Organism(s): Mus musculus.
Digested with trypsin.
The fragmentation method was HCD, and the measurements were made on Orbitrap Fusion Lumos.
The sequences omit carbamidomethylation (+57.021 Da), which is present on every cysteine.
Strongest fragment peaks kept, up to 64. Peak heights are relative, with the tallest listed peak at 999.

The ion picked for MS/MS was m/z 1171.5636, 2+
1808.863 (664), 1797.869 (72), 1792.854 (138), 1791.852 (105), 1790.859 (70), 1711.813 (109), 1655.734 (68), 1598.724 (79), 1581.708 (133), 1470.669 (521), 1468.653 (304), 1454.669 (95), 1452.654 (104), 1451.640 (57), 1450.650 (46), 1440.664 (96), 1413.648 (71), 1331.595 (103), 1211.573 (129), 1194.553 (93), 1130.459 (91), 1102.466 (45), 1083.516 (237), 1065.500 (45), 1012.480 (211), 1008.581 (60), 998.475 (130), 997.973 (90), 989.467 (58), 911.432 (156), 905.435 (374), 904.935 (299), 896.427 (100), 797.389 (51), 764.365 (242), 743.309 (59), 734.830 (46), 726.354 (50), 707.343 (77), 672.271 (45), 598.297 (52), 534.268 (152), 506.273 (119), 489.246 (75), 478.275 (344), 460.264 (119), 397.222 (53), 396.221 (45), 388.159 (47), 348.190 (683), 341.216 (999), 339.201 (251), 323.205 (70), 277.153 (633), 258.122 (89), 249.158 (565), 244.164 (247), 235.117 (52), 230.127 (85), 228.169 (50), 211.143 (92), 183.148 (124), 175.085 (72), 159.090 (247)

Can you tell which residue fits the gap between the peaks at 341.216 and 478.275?
Peak-to-peak difference 137.059; matches histidine (H), residue mass 137.059.

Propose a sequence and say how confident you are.
YIAWPLQGW[Oxidation]QATFGGGDHPPK
P(correct): 90%

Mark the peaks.
341.22 [y3], 348.19 [b3], 1808.86 [y17], 277.15 [b2], 249.16 [a2], 1470.67 [y14], 905.44 [y17 2+ 13C], 478.28 [y4], 904.94 [y17 2+], 339.20 [internal PLQ], 244.16 [y2], 159.09 [immonium W], 764.37 [y8], 1083.52 [y11], 1012.48 [y10], 911.43 [y9], 534.27 [b4], 1792.85 [y17-H2O 13C2], 1581.71 [y15-NH3], 998.48 [y18 2+ 13C], 1211.57 [y12], 183.15 [internal PL-CO], 506.27 [a4], 460.26 [y4-H2O], 1711.81 [y16], 1791.85 [y17-H2O 13C], 1452.65 [y14-H2O], 896.43 [y17-NH3 2+], 1194.55 [y12-NH3], 211.14 [internal PL], 997.97 [y18 2+], 258.12 [internal AW], 230.13 [internal AW-CO], 1598.72 [y15], 707.34 [y7], 1413.65 [y13], 323.21 [y3-H2O], 1790.86 [y17-H2O], 989.47 [y18-NH3 2+], 397.22 [internal WPL], 598.30 [internal PLQGW[Oxidation]], 235.12 [internal HP], 726.35 [internal PLQGW[Oxidation]Q], 388.16 [internal QGW[Oxidation]], 396.22 [internal PLQG], 1065.50 [y11-H2O]

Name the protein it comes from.
Glutathione S-transferase class-mu 26 kDa isozyme (P08515, Schistosoma japonicum), residues 198 to 218.